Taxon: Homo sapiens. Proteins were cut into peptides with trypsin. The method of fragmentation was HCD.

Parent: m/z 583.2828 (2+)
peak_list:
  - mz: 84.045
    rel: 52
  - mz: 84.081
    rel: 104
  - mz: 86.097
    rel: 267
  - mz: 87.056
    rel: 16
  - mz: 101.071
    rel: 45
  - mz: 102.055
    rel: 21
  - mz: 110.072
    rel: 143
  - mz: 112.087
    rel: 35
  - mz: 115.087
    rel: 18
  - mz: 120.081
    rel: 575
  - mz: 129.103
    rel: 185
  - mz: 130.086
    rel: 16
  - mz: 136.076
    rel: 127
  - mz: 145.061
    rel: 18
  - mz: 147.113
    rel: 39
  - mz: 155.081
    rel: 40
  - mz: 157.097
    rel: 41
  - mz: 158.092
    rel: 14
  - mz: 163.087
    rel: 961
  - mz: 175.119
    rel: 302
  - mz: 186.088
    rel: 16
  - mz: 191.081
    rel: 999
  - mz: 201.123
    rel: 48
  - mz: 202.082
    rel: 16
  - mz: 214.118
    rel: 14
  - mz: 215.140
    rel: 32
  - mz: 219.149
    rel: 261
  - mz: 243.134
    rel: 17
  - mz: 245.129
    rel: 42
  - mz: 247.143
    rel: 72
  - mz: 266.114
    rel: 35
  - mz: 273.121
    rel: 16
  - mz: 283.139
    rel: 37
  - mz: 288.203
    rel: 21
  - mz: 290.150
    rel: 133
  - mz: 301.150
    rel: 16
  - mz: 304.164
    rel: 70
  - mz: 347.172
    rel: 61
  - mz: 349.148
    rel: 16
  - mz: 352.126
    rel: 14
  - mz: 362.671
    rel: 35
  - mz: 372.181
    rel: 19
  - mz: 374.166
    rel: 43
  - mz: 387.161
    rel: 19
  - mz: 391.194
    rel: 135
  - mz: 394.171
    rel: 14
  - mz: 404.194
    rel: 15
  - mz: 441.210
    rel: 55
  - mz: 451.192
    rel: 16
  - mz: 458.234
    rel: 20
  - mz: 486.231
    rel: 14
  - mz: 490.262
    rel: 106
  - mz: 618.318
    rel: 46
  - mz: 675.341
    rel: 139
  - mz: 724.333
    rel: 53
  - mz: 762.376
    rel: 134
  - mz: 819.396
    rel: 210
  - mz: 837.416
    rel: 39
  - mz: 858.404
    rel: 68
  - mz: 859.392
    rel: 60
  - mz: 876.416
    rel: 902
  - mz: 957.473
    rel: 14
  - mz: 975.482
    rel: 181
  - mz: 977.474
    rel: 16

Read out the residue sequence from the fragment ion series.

The precursor at m/z 583.2828 with charge 2+ has a neutral mass of 1164.551 Da.

From the C-terminus, the y series, with water plus one proton (19.018) as its origin:
y1 175.119: +156.101 = R
y2 304.164: +129.045 = E
y3 391.194: +87.030 = S
y4 490.262: +99.068 = V
y5 618.318: +128.056 = Q
y6 675.341: +57.023 = G
y7 762.376: +87.035 = S
y8 819.396: +57.020 = G
y9 876.416: +57.020 = G
y10 975.482: +99.066 = V
Mass difference, last y ion to MH+: 190.08 = F with the terminal +43.01

b-ion series, N-terminus onward, starting at 1.007 (a proton):
b1 191.081: +190.074 = F with the terminal +43.01
b2 290.150: +99.069 = V
b3 347.172: +57.022 = G
b4 404.194: +57.022 = G

Peptide matched to the spectrum: [+43.0058]-FVGGSGQVSER, computed mass 1164.552 Da.

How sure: 0.99
Annotation: y1 at 175.119 | y2 at 304.164 | y3 at 391.194 | y4 at 490.262 | y5 at 618.318 | y6 at 675.341 | y7 at 762.376 | y8 at 819.396 | y9 at 876.416 | y10 at 975.482 | b1 at 191.081 | b2 at 290.150 | b3 at 347.172 | b4 at 404.194 | y1-NH3 at 158.092 | y3-NH3 at 374.166 | y5-NH3(2+) at 301.150 | y9-H2O at 858.404 | y9-NH3 at 859.392 | y10-H2O at 957.473 | a1 at 163.087 | int(VG-CO) at 129.103 | int(GS) at 145.061 | int(VG) at 157.097 | int(GQ) at 186.088 | int(GGS) at 202.082 | int(VGG) at 214.118 | int(SGQ) at 273.121 | immonium E-H2O at 84.045 | immonium Q at 101.071 | immonium E at 102.055 | immonium R-NH3 at 112.087 | immonium F at 120.081